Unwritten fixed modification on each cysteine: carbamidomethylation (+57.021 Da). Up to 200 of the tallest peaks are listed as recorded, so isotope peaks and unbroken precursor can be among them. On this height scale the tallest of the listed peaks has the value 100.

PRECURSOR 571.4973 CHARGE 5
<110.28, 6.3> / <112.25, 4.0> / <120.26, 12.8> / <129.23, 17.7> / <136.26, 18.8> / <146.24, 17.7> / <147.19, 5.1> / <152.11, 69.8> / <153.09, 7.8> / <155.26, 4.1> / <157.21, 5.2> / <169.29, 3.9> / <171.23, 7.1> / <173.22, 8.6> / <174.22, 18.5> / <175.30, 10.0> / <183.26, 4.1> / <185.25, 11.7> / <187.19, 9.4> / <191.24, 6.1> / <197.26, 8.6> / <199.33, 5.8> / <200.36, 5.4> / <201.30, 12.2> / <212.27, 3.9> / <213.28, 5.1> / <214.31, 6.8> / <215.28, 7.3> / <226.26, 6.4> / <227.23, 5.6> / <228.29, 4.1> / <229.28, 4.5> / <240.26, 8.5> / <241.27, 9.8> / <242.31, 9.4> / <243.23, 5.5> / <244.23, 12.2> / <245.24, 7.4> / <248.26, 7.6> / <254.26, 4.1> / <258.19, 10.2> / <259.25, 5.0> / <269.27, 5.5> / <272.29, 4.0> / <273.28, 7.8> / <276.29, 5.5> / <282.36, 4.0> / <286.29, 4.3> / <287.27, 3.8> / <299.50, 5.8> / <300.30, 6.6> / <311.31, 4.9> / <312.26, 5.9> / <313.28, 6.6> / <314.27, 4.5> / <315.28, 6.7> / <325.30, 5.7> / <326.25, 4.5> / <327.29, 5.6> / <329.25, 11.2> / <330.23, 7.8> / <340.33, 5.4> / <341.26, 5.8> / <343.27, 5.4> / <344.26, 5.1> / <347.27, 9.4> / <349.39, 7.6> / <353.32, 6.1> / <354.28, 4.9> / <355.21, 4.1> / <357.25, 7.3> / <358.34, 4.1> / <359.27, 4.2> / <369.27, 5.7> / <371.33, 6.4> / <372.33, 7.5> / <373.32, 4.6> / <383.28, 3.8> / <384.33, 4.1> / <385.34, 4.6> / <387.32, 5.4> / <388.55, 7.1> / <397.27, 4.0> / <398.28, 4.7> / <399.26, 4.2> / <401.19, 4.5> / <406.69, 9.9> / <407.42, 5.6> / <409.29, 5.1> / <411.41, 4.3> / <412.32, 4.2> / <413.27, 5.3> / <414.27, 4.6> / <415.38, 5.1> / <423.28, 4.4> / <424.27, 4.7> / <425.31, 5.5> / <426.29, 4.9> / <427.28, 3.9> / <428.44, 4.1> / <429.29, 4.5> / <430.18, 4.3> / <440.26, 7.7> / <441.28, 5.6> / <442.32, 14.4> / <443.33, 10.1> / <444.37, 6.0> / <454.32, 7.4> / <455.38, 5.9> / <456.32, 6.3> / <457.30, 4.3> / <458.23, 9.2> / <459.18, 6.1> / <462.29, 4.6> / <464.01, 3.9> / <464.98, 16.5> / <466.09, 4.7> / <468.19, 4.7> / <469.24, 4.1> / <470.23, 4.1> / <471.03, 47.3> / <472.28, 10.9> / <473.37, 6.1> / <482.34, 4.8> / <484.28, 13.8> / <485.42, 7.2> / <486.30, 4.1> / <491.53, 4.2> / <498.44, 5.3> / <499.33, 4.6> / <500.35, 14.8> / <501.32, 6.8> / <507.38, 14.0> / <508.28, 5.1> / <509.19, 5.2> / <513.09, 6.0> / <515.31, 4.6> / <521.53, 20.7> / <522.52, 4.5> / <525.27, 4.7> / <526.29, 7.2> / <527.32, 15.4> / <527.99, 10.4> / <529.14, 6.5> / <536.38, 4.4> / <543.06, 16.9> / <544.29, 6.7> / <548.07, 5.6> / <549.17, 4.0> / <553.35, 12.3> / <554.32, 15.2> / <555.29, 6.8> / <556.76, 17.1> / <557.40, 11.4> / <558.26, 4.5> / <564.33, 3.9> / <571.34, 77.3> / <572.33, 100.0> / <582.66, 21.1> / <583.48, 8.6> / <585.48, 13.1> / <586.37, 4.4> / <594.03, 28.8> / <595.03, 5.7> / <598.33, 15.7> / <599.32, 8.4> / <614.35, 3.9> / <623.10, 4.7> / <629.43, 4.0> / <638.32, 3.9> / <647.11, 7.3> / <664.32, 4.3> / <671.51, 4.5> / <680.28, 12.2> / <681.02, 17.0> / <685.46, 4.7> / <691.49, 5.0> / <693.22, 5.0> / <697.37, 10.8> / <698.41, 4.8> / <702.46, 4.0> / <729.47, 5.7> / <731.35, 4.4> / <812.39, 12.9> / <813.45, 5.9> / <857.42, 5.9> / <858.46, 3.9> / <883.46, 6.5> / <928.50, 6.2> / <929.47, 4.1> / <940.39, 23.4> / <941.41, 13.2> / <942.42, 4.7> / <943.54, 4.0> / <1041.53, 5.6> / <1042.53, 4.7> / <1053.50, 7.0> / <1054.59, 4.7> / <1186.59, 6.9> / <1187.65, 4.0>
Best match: DKTDRIQALAGW[Trp->Kynurenin]IAEQIGADVNHATR 85%; alternatively something else 15%
Mods: oxidation to kynurenine on W12
Intensity explained: 18%
Cleavages seen: 16 of 25
Protein: Glycine--tRNA ligase beta subunit (glyS, P67031)
Position in protein: 363-388
Protein's organism: Escherichia coli
Annotated peaks:
y2: 276.29
y3: 347.27
y4: 484.28
y5: 598.33
y6: 697.37
y7: 812.39
y8: 883.46
y9: 940.39
y9(2+): 471.03
y10: 1053.50
b2: 244.23
b3(2+): 173.22
b6: 729.47
b7: 857.42
b8: 928.50
b8(2+): 464.98
b9: 1041.53
b9(2+): 521.53
b11(2+): 585.48
y8(2+) or b4-H2O: 442.32
b12(2+) or y6-NH3: 680.28
y6 isotope: 698.41
y7 isotope: 813.45
b7 isotope: 858.46
b8 isotope: 929.47
y9 isotope: 941.41
b9 isotope: 1042.53
y10 isotope: 1054.59

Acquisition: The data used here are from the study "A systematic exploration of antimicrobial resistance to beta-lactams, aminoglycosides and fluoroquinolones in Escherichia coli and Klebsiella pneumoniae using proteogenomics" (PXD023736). Taxonomy: Escherichia coli. Sample details: material: cell pellet; medium: Mueller-Hinton II broth; time: overnight culture. Proteolysis: trypsin. Fragment spectra were generated by HCD and measured on Orbitrap Fusion Lumos. MS2 resolution: low (0.5 m/z tolerance).